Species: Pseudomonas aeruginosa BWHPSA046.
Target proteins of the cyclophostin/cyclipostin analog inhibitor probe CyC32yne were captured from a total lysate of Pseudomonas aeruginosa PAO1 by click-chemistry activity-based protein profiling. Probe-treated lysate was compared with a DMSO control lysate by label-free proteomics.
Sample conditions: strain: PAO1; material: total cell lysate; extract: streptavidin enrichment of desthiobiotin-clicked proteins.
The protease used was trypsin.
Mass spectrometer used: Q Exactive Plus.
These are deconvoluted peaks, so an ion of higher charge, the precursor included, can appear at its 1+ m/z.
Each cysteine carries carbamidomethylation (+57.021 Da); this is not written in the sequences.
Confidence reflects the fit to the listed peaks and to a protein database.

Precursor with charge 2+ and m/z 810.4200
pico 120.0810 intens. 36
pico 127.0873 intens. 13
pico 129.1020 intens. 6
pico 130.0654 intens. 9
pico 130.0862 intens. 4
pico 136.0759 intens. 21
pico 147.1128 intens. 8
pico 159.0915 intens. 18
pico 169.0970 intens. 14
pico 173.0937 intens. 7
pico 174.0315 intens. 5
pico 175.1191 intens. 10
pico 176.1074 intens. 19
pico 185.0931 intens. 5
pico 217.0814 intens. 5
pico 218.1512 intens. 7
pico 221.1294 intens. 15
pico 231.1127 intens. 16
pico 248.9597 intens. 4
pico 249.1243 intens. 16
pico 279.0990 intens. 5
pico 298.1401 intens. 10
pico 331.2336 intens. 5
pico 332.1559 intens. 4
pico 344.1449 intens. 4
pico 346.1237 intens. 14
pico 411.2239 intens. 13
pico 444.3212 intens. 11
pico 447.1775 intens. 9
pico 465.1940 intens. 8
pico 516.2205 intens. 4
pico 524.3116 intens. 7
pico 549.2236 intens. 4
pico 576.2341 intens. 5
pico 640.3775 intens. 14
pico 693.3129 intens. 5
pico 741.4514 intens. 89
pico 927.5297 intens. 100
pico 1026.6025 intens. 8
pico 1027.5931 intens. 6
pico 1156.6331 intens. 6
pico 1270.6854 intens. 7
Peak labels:
147.1128	y1
218.1512	y2
331.2336	y3
444.3212	y4
741.4514	y7
927.5297	y8
1026.6025	y9
1270.6854	y11
249.1243	b2
465.1940	b4
693.3129	b6
129.1020	y1-18
130.0862	y1-17
231.1127	b2-18
332.1559	b3-18
576.2341	b5-18
221.1294	a2
169.0970	internal-PA
217.0814	internal-TD
298.1401	internal-PAE
344.1449	internal-DEV
346.1237	internal-TDE
411.2239	internal-PAEL
447.1775	internal-TTDE
524.3116	internal-PAELL
120.0810	immonium F
159.0915	immonium W
Potential peptides:
1. FTTDEVWPAELLAK (firm, 99%)
PTMs: none | Chemical formula: C76H114N16O23 | Monoisotopic mass: 1618.8243 Da | Precursor mass error: +0.7 ppm | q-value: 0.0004 | From protein: Periplasmic nitrate reductase (napA, Q9I4G3) | Location: 567-580